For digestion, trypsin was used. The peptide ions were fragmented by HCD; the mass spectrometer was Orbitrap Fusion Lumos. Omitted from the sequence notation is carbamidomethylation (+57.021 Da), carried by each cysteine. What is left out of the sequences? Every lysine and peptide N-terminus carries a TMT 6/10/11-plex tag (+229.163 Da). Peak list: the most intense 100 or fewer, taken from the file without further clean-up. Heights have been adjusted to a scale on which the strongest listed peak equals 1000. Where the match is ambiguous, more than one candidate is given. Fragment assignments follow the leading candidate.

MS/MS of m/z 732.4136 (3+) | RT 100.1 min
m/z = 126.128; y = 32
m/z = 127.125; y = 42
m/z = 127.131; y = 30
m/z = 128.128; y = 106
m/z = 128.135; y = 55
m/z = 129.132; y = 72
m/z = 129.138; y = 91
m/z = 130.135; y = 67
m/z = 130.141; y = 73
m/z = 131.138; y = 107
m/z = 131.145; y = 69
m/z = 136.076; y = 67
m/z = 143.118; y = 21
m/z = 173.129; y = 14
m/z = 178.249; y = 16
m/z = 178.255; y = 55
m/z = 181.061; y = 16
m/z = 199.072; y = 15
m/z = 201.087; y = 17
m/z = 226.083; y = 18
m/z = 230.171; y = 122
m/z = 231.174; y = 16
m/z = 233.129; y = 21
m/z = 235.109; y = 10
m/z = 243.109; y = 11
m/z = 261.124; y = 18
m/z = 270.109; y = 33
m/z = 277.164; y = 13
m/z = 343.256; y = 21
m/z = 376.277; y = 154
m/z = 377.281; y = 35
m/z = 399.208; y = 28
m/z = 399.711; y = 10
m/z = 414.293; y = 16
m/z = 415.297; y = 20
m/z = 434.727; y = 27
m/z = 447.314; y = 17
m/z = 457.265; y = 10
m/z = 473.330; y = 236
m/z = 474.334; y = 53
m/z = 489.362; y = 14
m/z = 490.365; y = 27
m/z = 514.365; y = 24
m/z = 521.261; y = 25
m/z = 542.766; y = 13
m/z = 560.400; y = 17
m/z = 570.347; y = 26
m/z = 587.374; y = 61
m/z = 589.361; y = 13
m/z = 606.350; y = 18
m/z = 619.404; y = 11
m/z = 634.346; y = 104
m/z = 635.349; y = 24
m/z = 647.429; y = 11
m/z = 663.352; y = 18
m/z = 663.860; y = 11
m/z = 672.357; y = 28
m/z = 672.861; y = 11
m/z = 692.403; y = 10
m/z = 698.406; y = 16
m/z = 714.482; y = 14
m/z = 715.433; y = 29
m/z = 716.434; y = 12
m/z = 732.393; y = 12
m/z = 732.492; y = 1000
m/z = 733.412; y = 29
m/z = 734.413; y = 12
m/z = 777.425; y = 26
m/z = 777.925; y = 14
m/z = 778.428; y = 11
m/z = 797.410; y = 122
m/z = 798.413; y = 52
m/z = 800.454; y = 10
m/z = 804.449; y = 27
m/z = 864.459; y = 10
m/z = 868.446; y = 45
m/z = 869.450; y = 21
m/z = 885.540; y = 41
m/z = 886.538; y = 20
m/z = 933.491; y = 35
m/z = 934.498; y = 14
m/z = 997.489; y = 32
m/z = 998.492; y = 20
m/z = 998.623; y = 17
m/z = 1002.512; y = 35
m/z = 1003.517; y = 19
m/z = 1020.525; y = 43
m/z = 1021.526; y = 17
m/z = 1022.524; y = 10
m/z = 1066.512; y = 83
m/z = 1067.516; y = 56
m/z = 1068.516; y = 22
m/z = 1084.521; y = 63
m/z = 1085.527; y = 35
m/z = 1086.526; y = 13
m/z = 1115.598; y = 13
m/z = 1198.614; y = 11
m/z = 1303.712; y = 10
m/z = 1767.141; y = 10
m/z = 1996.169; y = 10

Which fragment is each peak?
126.128 (reporter); 127.125 (reporter); 127.131 (reporter); 128.128 (reporter); 128.135 (reporter); 129.132 (reporter); 129.138 (reporter); 130.135 (reporter); 130.141 (reporter); 131.138 (reporter); 131.145 (reporter); 136.076 (imm(Y)); 201.087 (internal-AE); 230.171 (cleaved tag); 231.174 (cleaved tag+i); 235.109 (internal-YA); 243.109 (internal-QN); 376.277 (y1); 377.281 (y1+i); 457.265 (b3-CH4SO); 473.330 (y2); 474.334 (y2+i); 521.261 (b3); 570.347 (y3-NH3); 587.374 (y3); 606.350 (a4); 634.346 (b4); 635.349 (b4+i); 698.406 (y4-NH3); 715.433 (y4); 716.434 (y4+i); 733.412 (b5-CH4SO); 734.413 (b5-CH4SO+i); 797.410 (b5); 798.413 (b5+i); 804.449 (b6-CH4SO); 868.446 (b6); 869.450 (b6+i); 885.540 (y6); 886.538 (y6+i); 933.491 (b7-CH4SO); 934.498 (b7-CH4SO+i); 997.489 (b7); 998.492 (b7+i); 998.623 (y7); 1020.525 (b8-CH4SO); 1021.526 (b8-CH4SO+i); 1022.524 (b8-CH4SO+2i); 1066.512 (b8-H2O); 1067.516 (b8-H2O+i); 1068.516 (b8-H2O+2i); 1084.521 (b8); 1085.527 (b8+i); 1086.526 (b8+2i); 1303.712 (b11-CH4SO)

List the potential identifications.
{"M(ox)GSIYAESILGIQNPK": 0.99}

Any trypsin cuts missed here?
None.

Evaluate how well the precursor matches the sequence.
Referenced to the computed m/z of 732.4097, the error is +5.3 ppm.

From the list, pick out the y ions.
y1, y2, y3, y4, y6 and y7.